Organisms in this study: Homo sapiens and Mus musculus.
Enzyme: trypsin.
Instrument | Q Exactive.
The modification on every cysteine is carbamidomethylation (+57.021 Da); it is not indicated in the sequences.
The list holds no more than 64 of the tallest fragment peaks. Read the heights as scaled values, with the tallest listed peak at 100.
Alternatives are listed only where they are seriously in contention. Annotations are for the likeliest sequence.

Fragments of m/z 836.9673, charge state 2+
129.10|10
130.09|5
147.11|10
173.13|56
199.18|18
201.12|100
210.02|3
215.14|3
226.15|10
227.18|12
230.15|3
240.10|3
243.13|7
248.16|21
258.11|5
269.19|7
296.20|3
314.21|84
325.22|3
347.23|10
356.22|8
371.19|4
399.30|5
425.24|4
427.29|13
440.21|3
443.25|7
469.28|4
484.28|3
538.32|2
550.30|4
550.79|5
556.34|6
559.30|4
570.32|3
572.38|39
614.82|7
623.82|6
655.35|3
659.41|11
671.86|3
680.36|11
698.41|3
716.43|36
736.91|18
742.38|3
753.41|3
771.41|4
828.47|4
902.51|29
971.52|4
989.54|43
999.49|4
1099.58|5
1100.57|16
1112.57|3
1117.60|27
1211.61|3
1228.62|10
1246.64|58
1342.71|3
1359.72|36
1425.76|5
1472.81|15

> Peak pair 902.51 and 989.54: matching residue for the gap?
The gap is 87.03, which matches serine (S), residue mass 87.03.

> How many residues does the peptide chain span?
It has 15 residues.

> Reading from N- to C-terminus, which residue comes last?
Lysine (K).

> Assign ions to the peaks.
y1	147.11
y2	248.16
y3	347.23
y5	572.38
y6	659.41
y7	716.43
y8	902.51
y9	989.54
y10	1117.60
y10++	559.30
y11	1246.64
y11++	623.82
y12	1359.72
y12++	680.36
y13	1472.81
y13++	736.91
b2	201.12
b3	314.21
b4	427.29
b5	556.34
b13	1425.76
y1-H2O	129.10
y1-NH3	130.09
y2-H2O	230.15
y7-H2O	698.41
y8-NH3++	443.25
y9-H2O	971.52
y10-H2O	1099.58
y10-NH3	1100.57
y10-H2O++	550.30
y10-NH3++	550.79
y11-H2O	1228.62
y11-H2O++	614.82
y12-NH3++	671.86
b3-H2O	296.20
b5-H2O	538.32
b7-H2O	753.41
a2	173.13
a4	399.30
internal-II-CO	199.18
internal-IE-CO	215.14
internal-PK	226.15
internal-II	227.18
internal-EQ-H2O	240.10
internal-IE	243.13
internal-EQ	258.11
internal-PKV	325.22
internal-IIE	356.22
internal-IEQ	371.19
internal-IIEQ	484.28

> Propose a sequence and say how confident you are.
TVIIEQSWGSPKVTK
P(correct): 99%
Alternative assignments: none

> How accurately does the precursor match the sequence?
Error +0.3 ppm vs. calculated m/z 836.9671.

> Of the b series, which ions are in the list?
b2, b3, b4, b5 and b13.

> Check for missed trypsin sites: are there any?
1: after K12.

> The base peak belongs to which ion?
m/z 201.12 is due to b2, that is, the first 2 residues (TV), charge 1+.